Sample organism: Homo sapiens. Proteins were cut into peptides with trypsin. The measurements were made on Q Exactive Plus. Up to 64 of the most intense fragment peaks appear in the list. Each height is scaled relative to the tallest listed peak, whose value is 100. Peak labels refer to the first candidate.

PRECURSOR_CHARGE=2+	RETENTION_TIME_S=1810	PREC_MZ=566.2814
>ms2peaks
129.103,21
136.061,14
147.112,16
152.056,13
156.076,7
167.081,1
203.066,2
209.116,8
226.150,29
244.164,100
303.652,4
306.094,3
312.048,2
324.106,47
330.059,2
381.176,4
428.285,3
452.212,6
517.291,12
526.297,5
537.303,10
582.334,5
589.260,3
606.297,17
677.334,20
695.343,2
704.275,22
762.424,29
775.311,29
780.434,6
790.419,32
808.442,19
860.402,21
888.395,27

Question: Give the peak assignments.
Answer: y1 +K 147.112, y2 +P 244.164, y4 +AI 428.285, b2 +RS(ph) 324.106, b6 704.275, b7 +A 775.311, b8 +I 888.395, y1-H2O 129.103, b2-H2O 306.094, b6-H3PO4 606.297, b6-H3PO4++ 303.652, b7-H3PO4 677.334, b8-H3PO4 790.419, a8 860.402, p-H3PO4++ 517.291, int PPAD 381.176, int PPADA 452.212

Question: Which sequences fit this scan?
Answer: RS(ph)PPADAIPK
Reliability: high, 99%

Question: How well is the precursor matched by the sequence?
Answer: Calculation gives m/z 566.2815, hence an error of -0.2 ppm.